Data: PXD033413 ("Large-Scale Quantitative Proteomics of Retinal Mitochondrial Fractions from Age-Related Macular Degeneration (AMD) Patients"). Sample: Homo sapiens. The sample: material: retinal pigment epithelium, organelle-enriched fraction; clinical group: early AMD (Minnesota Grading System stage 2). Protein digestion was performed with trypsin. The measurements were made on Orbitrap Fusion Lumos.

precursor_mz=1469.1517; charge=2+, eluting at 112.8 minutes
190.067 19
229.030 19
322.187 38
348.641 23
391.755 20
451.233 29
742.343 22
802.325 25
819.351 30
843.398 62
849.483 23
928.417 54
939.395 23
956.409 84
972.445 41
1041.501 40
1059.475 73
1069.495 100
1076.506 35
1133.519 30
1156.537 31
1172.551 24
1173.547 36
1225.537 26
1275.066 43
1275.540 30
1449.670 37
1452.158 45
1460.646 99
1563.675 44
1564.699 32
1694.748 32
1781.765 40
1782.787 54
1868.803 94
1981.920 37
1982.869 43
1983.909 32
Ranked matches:
1) LFEGENEHLSSMNNYLSETYQEFR - 99%
Monoisotopic mass: 2936.2923 Da; Precursor mass error: -1.2 ppm; Cleavages seen: 13 of 23; Source protein: Ras GTPase-activating-like protein IQGAP2 (IQGAP2, Q13576); Location: 1153-1176; Taxon: Homo sapiens; Measured neutral mass: 2936.289 Da; Residues the ladder does not order: L1-E7, M12-N13, N14-Y15, Y20-Q21, F23-R24
Interpreted peaks:
322.187 → y2
451.233 → y3
742.343 → y5
802.325 → b7-NH3
819.351 → b7
843.398 → y6
928.417 → a8
939.395 → b8-NH3
956.409 → b8
972.445 → y7
1041.501 → a9
1059.475 → y8
1069.495 → b9
1156.537 → b10
1172.551 → y9
1225.537 → b11-H2O
1449.670 → y11
1460.646 → p-NH3(2+)
1694.748 → y13
1781.765 → y14
1868.803 → y15
1981.920 → y16